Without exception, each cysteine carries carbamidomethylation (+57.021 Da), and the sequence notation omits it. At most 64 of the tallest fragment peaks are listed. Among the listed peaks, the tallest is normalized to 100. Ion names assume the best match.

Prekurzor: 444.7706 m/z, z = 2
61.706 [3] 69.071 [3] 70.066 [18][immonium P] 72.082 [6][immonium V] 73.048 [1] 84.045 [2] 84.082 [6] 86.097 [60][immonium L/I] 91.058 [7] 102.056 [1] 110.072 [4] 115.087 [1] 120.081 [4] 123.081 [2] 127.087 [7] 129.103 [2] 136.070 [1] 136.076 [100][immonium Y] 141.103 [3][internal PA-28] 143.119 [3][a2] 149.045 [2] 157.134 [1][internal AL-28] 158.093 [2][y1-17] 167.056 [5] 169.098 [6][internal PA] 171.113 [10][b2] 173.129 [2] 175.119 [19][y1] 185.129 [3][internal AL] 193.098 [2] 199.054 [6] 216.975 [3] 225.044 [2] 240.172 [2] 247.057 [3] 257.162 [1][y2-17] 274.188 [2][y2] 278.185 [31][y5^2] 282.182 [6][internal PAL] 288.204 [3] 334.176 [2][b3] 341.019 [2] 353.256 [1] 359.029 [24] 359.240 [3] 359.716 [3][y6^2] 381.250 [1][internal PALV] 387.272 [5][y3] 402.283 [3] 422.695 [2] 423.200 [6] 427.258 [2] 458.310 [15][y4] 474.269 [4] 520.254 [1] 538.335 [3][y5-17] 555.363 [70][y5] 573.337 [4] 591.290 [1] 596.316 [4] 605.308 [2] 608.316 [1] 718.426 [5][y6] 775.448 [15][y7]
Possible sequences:
  IGYPALVR | 50%
  LGYPAIVR | 50%
The I/L forms fit the peaks equally well.
Neutral mass: 887.527 Da

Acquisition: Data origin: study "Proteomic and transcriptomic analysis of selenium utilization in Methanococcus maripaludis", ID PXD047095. The analysed material came from Methanococcus maripaludis. Recorded for this sample: strain: JJ (DSM 2067); genome: CP026606; material: cells; medium: McSe medium. Protease for the digest: trypsin. These are HCD spectra acquired on Q Exactive.